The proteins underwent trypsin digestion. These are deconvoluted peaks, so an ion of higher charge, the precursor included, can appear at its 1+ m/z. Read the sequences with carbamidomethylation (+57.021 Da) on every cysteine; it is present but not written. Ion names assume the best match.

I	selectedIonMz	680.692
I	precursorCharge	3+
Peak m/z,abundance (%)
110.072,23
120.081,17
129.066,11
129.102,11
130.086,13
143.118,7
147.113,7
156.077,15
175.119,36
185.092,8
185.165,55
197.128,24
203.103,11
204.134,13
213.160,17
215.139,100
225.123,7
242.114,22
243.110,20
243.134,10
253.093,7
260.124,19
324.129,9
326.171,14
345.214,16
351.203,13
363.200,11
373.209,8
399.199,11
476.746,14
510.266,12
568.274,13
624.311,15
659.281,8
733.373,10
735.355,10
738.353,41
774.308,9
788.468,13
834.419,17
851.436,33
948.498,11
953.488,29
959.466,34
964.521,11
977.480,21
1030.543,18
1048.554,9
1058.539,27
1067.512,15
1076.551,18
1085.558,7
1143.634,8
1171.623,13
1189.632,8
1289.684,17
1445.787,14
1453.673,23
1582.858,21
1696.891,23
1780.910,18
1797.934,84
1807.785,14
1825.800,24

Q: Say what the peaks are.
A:
110.072 → imm. H
120.081 → imm. F
175.119 → y1
185.165 → int VI-CO
213.160 → int VI
215.139 → a2
225.123 → b2-H2O
243.134 → b2
326.171 → b3-H2O
363.200 → y3
510.266 → y4
624.311 → y5
733.373 → b6-H2O
738.353 → y6
834.419 → y7-NH3
851.436 → y7
959.466 → b8-H2O
964.521 → y8
977.480 → b8
1048.554 → a9
1058.539 → b9-H2O
1076.551 → b9
1171.623 → b10-H2O
1189.632 → b10
1289.684 → y11
1445.787 → y12
1582.858 → y13
1696.891 → y14
1780.910 → y15-NH3
1797.934 → y15

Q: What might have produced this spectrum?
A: EITNHRPEVILNNFSTR
Conf.: secure, 99%